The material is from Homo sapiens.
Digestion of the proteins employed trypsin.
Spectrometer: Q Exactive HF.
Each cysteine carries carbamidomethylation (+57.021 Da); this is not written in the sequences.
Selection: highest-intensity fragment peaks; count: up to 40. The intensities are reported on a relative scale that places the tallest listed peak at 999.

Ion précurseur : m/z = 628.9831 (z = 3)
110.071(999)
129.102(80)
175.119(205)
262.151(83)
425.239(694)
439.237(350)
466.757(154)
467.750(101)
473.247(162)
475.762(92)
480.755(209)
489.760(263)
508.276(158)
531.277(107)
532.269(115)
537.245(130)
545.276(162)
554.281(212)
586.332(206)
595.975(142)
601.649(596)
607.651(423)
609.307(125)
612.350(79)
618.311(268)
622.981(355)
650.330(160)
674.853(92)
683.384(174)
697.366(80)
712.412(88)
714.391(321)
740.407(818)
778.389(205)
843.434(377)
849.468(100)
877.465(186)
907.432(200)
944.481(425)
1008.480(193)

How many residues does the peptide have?
Number of residues: 16.

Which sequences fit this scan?
LNREVAGHTEQLQM[+15.9949]SR
Estimated probability: 0.99
Other possibilities: none

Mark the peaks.
m/z 110.071: immonium H
m/z 175.119: y_1
m/z 262.151: y_2
m/z 439.237: b_8 2+
m/z 473.247: y_4-CH4SO
m/z 480.755: b_9-H2O 2+
m/z 489.760: b_9 2+
m/z 537.245: y_4
m/z 545.276: b_10-H2O 2+
m/z 554.281: b_10 2+
m/z 586.332: y_5-CH4SO
m/z 607.651: prec-CH4SO 3+
m/z 609.307: b_11-H2O 2+
m/z 612.350: b_5
m/z 618.311: b_11 2+
m/z 622.981: prec-H2O 3+
m/z 650.330: y_5
m/z 674.853: b_12 2+
m/z 683.384: b_6
m/z 712.412: a_7
m/z 714.391: y_6-CH4SO
m/z 740.407: b_7
m/z 778.389: y_6
m/z 843.434: y_7-CH4SO
m/z 849.468: a_8
m/z 877.465: b_8
m/z 907.432: y_7
m/z 944.481: y_8-CH4SO
m/z 1008.480: y_8

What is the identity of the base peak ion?
m/z 110.071 = immonium H; the immonium ion of histidine.